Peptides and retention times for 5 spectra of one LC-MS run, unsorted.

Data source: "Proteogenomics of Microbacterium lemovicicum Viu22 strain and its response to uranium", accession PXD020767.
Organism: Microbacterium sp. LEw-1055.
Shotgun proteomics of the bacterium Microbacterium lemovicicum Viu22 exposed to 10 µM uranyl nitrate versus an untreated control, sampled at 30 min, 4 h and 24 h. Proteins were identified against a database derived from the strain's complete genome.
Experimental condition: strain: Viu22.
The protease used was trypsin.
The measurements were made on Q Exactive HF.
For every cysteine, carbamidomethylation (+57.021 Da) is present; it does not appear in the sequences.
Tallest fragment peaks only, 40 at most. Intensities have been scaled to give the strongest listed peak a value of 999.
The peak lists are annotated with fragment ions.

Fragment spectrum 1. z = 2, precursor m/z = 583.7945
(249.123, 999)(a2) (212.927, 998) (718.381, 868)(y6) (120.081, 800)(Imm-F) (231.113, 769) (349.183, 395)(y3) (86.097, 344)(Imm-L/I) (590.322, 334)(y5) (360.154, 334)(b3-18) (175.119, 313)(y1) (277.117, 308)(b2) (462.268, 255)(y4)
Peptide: EFTAQQLSSR (secure, 99%)
Recorded at 42.6 min

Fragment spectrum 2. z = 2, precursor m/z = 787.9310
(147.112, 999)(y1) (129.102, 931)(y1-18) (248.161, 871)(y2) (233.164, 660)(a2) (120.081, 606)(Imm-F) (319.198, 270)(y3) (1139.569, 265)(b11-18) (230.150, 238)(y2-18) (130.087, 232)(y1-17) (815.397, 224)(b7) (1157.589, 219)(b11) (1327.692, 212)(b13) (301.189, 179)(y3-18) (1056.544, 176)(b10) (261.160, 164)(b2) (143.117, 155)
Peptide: FLADRPDAGITVATK (secure, 99%)
Recorded at 55.5 min

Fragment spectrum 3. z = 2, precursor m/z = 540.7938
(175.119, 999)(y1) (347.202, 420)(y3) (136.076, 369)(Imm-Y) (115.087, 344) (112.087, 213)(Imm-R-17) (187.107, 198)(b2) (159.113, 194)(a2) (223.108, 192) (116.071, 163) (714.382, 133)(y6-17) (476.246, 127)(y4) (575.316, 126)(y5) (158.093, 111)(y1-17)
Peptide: VSYRVEATR (secure, 99%)
Recorded at 21.8 min

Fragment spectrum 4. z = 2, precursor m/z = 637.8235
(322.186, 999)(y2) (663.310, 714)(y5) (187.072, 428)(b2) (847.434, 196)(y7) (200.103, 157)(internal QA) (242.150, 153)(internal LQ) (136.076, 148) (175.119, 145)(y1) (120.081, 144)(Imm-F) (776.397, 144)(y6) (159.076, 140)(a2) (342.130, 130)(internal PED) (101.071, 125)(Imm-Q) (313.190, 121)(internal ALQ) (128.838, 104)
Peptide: DALQAIPEDFR (secure, 99%)
Recorded at 83.2 min

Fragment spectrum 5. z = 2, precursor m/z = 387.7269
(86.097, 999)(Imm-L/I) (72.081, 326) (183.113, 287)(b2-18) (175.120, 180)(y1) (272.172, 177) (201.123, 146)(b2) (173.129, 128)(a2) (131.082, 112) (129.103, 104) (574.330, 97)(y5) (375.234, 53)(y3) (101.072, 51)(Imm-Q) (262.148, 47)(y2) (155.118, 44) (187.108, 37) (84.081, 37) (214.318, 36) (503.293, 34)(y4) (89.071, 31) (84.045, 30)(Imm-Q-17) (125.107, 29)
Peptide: LSAQLSR (secure, 99%)
Recorded at 26.2 min